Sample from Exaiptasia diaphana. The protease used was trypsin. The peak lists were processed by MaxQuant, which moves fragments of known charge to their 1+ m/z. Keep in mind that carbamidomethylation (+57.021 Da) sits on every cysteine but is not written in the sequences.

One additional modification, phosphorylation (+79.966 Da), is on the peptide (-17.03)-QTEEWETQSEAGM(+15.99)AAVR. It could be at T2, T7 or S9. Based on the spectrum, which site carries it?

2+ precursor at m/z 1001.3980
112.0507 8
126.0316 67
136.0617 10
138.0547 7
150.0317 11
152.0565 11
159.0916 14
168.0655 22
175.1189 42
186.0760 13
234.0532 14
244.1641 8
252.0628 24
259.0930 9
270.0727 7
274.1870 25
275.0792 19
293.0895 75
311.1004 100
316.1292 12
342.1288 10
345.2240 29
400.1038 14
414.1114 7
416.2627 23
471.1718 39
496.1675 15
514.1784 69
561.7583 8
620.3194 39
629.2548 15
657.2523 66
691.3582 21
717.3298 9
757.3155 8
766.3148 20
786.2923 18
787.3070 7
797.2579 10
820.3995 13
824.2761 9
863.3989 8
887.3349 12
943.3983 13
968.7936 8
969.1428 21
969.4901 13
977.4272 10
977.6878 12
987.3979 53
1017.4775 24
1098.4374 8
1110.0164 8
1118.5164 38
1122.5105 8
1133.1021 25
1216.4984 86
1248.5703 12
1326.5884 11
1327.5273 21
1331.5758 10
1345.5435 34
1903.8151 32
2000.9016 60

Modified at S9: (-17.03)-QTEEWETQS(+79.97)EAGM(+15.99)AAVR. Fits S9, not T7: b7 at 887.3349 and y9 at 987.3979. b5 at 657.2523, y9 at 987.3979 and y11 at 1216.4984 can be explained by S9 but not by T2.

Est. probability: 99%
Peak labels:
- y1, 175.1189
- y2, 274.1870
- y3, 345.2240
- y4, 416.2627
- y6, 620.3194
- y7, 691.3582
- y8, 820.3995
- y9, 987.3979
- y11, 1216.4984
- y12, 1345.5435
- y13(2+), 766.3148
- b3, 342.1288
- b4, 471.1718
- b5, 657.2523
- b6, 786.2923
- b7, 887.3349
- y10-98, 1017.4775
- y10-17, 1098.4374
- y11-98, 1118.5164
- y12-18, 1327.5273
- y13-98(2+), 717.3298
- y13-18(2+), 757.3155
- a5, 629.2548
- int(EE), 259.0930
- int(EW), 316.1292
- immonium W, 159.0916